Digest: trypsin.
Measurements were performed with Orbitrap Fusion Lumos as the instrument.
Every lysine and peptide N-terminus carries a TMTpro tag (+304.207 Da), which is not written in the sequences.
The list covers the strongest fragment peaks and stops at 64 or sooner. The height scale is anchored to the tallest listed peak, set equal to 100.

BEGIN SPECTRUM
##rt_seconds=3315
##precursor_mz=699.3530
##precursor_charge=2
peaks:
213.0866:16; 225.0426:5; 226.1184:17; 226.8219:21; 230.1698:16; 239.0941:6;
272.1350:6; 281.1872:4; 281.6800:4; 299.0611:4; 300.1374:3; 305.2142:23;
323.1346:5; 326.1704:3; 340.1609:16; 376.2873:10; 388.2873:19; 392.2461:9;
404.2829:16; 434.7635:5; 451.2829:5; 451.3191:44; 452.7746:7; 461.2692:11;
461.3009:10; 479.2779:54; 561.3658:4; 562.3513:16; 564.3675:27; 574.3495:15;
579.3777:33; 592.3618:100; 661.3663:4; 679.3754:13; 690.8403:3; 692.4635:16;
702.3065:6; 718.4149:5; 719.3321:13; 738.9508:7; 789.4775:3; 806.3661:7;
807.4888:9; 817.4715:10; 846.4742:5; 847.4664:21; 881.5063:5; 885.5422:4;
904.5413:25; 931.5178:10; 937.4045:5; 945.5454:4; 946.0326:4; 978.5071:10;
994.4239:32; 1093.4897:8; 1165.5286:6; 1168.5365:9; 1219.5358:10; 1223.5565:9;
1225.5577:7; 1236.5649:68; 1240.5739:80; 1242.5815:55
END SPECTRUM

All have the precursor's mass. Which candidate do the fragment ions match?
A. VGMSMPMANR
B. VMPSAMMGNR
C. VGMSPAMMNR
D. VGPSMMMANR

It's C: VGMSPAMMNR. Compare the matched b and y ions: 7 for A, 3 for B, 9 for C and 4 for D.

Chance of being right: 99%
Identified fragments: y6 at 719.3321, y7 at 806.3661, y8 at 937.4045, y9 at 994.4239, b1 at 404.2829, b2 at 461.3009, b4 at 679.3754, b6 at 847.4664, b7 at 978.5071, y2-NH3 at 272.1350, y6-NH3 at 702.3065, b4-H2O at 661.3663, a1 at 376.2873, precursor-NH3++ at 690.8403, tag ion at 305.2142